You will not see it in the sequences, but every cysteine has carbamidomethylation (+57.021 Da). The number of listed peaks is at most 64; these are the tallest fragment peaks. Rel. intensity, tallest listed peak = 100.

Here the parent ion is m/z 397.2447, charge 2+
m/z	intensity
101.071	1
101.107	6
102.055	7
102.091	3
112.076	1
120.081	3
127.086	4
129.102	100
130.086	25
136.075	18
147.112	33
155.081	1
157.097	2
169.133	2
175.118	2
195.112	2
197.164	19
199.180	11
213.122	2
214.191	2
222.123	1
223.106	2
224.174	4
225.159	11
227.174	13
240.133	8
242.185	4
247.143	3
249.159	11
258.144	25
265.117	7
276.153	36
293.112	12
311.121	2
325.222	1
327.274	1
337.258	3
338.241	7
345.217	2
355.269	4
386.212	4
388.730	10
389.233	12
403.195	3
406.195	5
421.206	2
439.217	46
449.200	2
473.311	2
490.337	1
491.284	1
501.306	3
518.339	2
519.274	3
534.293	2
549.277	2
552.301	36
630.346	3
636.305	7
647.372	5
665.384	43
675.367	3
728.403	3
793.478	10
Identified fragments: y3 +GTV (276.153); y4 +Y (439.217); y5 +I (552.301); y6 +L (665.384); b2 +KL (242.185); b3 +I (355.269); y3-H2O (258.144); y4-H2O (421.206); y5-H2O (534.293); y6-H2O (647.372); b2-H2O (224.174); b2-NH3 (225.159); b3-H2O (337.258); b3-NH3 (338.241); b4-NH3 (501.306); a1 (101.107); a2 (214.191); a3 (327.274); precursor-NH3²⁺ (388.730); precursor (793.478); int. LI-CO (199.180); int. LI (227.174); Y immonium (136.075)
Peptide call: KLIYGTV 0.95
Modified residues: none
Molecular formula: C38H64N8O10
Calculated mass: 792.4745 Da
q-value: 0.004
Organism: Homo sapiens
Observed mass: 792.475 Da
Stretches of unproven order: G5-V7

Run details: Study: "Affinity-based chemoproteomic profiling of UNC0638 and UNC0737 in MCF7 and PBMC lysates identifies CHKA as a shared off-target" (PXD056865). The sample analysed here came from Homo sapiens. The digestion used trypsin. The mass spectrometer used for acquisition was Q Exactive. Note that fragments of known charge are reported as if singly charged.